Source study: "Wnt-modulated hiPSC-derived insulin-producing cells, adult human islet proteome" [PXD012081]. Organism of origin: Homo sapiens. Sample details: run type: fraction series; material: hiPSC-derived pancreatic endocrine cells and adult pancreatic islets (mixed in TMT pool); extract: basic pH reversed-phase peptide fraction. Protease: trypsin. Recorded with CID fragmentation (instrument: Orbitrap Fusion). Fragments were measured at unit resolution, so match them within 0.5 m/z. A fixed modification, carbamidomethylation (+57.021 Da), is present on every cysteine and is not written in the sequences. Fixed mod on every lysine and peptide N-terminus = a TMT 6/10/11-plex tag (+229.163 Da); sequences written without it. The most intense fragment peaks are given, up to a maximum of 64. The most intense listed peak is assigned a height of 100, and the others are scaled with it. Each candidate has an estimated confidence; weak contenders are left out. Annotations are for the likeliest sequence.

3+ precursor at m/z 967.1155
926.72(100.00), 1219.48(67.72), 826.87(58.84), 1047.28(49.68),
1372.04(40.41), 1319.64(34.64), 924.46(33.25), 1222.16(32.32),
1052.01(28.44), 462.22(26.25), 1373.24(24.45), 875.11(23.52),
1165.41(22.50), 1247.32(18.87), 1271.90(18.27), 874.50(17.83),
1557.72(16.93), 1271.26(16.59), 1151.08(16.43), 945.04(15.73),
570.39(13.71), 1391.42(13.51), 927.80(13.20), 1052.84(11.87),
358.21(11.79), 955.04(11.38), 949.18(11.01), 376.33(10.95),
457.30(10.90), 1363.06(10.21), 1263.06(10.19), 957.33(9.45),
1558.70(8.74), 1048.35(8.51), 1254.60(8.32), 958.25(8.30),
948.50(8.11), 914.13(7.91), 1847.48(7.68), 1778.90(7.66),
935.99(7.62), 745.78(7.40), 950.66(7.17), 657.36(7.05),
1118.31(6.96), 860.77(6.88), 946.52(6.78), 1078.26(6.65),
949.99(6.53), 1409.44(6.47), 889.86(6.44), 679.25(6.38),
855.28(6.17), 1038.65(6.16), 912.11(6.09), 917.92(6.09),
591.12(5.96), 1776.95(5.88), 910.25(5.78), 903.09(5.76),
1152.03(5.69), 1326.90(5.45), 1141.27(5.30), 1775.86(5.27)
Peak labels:
* 462.22 = y4
* 955.04 = y8
* 1052.01 = y9
* 1151.08 = y10
* 1409.44 = y12
* 826.87 = y14++
* 926.72 = y16++
* 1165.41 = y21++
* 1222.16 = y22++
* 1271.90 = y23++
* 358.21 = b1
* 457.30 = b2
* 570.39 = b3
* 657.36 = b4
* 1047.28 = b8
* 1247.32 = b10
* 745.78 = b12++
* 875.11 = b14++
* 924.46 = b15++
* 1038.65 = b17++
* 1219.48 = b20++
* 1319.64 = b22++
* 1363.06 = b23++
* 1391.42 = y12-H2O
* 917.92 = y16-H2O++
* 1048.35 = b8 M+1
* 1052.84 = y9 M+1
* 1152.03 = y10 M+1
First choice: QVISTSSDAESREEVPMCSDAESR
Probability: 99%
Competing matches: nothing close
PTMs: only the fixed ones | Precursor mass error: +2.5 ppm | Backbone bonds with an ion: 14 of 23 | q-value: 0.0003 | Protein: Constitutive coactivator of peroxisome proliferator-activated receptor gamma (FAM120B, Q96EK7) | Protein positions: 327-350 | Species: Homo sapiens | Precursor neutral mass: 2898.325 Da